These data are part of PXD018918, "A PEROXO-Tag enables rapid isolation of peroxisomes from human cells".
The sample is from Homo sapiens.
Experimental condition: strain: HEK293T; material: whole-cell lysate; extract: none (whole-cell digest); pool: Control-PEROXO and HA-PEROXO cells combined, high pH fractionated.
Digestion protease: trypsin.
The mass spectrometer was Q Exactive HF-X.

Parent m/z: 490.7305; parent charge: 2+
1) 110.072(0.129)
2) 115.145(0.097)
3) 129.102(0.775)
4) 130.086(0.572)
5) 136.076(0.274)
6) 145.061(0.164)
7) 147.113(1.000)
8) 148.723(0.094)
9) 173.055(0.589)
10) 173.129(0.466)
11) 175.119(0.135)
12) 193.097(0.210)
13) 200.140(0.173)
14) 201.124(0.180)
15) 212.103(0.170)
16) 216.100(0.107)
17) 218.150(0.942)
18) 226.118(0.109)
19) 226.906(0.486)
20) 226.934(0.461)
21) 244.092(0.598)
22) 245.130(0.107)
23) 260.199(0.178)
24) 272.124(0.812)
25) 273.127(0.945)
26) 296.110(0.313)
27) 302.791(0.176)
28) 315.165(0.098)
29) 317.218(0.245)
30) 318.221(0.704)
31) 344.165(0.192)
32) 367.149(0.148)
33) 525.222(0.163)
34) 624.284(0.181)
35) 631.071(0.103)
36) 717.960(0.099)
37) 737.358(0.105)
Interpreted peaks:
y1 147.113
y2 296.110
y3 367.149
y5 525.222
y6 624.284
y7 737.358
b2 173.055
b3 244.092
y1-18 129.102
y1-17 130.086
a2 145.061
a3 216.100
Peptide matches:
1. DGALVGTAC(mmts)K: secure, 99%
Elemental formula: C39H69N11O14S2
Calculated monoisotopic mass: 979.4467 Da
Explained intensity: 38%
Bond coverage: 7 of 9
Protein: Coronin-7 (CORO7, P57737)
Residues: 179-188
Residues the ladder does not order: D1-G2, G6-T7